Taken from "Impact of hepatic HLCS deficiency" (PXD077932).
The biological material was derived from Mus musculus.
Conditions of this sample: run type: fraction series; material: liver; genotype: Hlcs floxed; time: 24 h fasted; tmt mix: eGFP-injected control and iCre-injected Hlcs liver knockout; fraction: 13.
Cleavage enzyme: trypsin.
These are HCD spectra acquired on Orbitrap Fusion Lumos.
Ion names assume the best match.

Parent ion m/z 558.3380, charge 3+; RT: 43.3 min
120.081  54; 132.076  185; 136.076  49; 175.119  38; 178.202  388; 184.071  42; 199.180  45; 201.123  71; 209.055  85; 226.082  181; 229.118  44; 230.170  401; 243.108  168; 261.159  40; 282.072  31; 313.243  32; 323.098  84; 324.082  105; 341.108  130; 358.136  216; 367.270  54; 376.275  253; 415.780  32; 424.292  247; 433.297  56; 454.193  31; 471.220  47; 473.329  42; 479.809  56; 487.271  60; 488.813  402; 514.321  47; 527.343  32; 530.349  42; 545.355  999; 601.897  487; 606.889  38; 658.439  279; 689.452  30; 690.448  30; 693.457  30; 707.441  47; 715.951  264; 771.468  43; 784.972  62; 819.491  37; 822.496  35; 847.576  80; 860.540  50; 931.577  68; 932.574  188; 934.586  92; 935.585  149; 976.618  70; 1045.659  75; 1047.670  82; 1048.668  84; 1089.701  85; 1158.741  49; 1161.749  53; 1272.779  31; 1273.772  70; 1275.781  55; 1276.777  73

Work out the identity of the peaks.
201.123 → int DL-CO
226.082 → b_2-NH3+
229.118 → int DL
230.170 → cleaved tag
243.108 → b_2+
341.108 → b_3-NH3+
358.136 → b_3+
367.270 → y_2++
376.275 → y_1+
415.780 → y_3-NH3++
424.292 → y_3++
454.193 → b_4-NH3+
471.220 → b_4+
479.809 → y_4-H2O++
488.813 → y_4++
545.355 → y_5++
601.897 → y_6++
658.439 → y_7++
707.441 → y_8-NH3++
715.951 → y_8++
771.468 → y_9-NH3++
847.576 → y_3+
976.618 → y_4+
1089.701 → y_5+

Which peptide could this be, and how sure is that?
* NQDLILENK[+229.1629]K[+229.1629], confident, 99%

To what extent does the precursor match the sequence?
The deviation from the calculated m/z of 558.3381 is -0.2 ppm.